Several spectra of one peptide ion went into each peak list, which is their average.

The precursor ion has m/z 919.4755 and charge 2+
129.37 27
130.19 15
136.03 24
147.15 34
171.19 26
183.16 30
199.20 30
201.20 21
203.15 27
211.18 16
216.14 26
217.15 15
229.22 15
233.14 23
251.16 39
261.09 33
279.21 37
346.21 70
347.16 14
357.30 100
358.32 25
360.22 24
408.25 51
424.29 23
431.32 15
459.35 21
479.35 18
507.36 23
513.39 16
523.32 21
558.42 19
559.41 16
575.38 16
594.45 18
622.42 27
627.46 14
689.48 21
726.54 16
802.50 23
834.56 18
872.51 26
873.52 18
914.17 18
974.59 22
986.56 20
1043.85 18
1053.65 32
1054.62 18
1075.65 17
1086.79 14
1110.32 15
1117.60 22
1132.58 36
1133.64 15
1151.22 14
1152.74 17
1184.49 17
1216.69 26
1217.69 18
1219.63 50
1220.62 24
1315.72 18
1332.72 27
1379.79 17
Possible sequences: {"VVM(+15.99)LYVDM(+15.99)EVNGVPLK": "firm"}
Mods: oxidation on M3 and oxidation on M8
Elemental formula: C82H136N18O25S2
Monoisotopic mass: 1836.9365 Da
Bond coverage: 10 of 15
Ions assigned:
129.37 27 none
130.19 15 none
136.03 24 immonium Y
147.15 34 y1
171.19 26 a2
183.16 30 none
199.20 30 b2
201.20 21 none
203.15 27 none
211.18 16 none
216.14 26 none
217.15 15 none
229.22 15 none
233.14 23 none
251.16 39 none
261.09 33 none
279.21 37 none
346.21 70 b3
347.16 14 none
357.30 100 y3
358.32 25 y3 M+1
360.22 24 none
408.25 51 none
424.29 23 none
431.32 15 a4
459.35 21 b4
479.35 18 none
507.36 23 none
513.39 16 y5
523.32 21 none
558.42 19 none
559.41 16 none
575.38 16 none
594.45 18 a5
622.42 27 b5
627.46 14 y6
689.48 21 none
726.54 16 y7
802.50 23 none
834.56 18 none
872.51 26 none
873.52 18 none
914.17 18 none
974.59 22 none
986.56 20 none
1043.85 18 none
1053.65 32 none
1054.62 18 none
1075.65 17 none
1086.79 14 none
1110.32 15 none
1117.60 22 y10
1132.58 36 none
1133.64 15 none
1151.22 14 none
1152.74 17 none
1184.49 17 none
1216.69 26 y11
1217.69 18 y11 M+1
1219.63 50 none
1220.62 24 none
1315.72 18 none
1332.72 27 none
1379.79 17 y12

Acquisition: Sample species: Zea mays. Note that fragmentation was by HCD. Fragment m/z values are accurate only to about 0.5.